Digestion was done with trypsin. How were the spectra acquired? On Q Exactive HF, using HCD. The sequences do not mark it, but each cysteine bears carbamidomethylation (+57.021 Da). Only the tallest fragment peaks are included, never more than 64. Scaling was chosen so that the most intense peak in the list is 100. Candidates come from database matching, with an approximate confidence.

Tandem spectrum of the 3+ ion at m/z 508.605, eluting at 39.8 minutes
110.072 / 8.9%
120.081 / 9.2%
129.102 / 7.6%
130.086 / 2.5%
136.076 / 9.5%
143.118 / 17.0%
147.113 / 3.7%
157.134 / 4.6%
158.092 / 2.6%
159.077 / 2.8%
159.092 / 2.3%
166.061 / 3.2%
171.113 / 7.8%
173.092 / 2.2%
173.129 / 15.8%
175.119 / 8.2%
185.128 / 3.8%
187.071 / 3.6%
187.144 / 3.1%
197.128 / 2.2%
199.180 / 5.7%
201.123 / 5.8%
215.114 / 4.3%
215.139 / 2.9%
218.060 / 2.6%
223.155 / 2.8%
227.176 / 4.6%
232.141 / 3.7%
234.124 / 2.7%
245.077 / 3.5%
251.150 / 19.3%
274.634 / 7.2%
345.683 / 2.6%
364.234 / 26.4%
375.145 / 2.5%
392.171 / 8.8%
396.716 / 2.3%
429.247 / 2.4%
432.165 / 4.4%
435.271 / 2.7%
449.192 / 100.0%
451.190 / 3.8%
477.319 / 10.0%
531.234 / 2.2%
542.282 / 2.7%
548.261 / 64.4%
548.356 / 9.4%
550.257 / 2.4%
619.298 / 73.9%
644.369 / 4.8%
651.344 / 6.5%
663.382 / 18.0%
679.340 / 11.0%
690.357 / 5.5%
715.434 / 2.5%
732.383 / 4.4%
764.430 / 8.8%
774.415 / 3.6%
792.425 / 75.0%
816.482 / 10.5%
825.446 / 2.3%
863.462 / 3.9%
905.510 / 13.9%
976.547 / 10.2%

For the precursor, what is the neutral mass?
A neutral mass of 1522.793 Da follows from (m/z − 1.00728) × 3.

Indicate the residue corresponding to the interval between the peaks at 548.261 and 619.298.
Delta = 71.037; match: alanine (A) (residue mass 71.037).

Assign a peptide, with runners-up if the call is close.
IHLIADEIAVGCGR
Assignment confidence: 99%

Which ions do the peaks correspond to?
110.072 = imm H, 143.118 = int. AV-CO, 157.134 = int. IA-CO, 158.092 = y1-NH3, 159.077 = int. AD-CO, 171.113 = int. AV, 175.119 = y1, 185.128 = int. IA, 187.071 = int. AD, 199.180 = int. LI-CO, 215.114 = y2-NH3, 218.060 = int. GC, 223.155 = a2, 227.176 = int. LI, 232.141 = y2, 245.077 = int. DE, 251.150 = b2, 274.634 = y5++, 364.234 = b3, 375.145 = y3-NH3, 392.171 = y3, 396.716 = b7++, 432.165 = y4-NH3, 435.271 = int. HLIA, 449.192 = y4, 477.319 = b4, 531.234 = y5-NH3, 548.261 = y5, 548.356 = b5, 619.298 = y6, 663.382 = b6, 732.383 = y7, 764.430 = a7, 774.415 = b7-H2O, 792.425 = b7, 905.510 = b8, 976.547 = b9

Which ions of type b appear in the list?
b2, b3, b4, b5, b6, b7, b8 and b9.

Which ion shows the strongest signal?
m/z: 449.192 | Ion: y4 | Description: the last 4 residues (GCGR), charge 1+

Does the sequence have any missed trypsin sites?
No missed cleavages.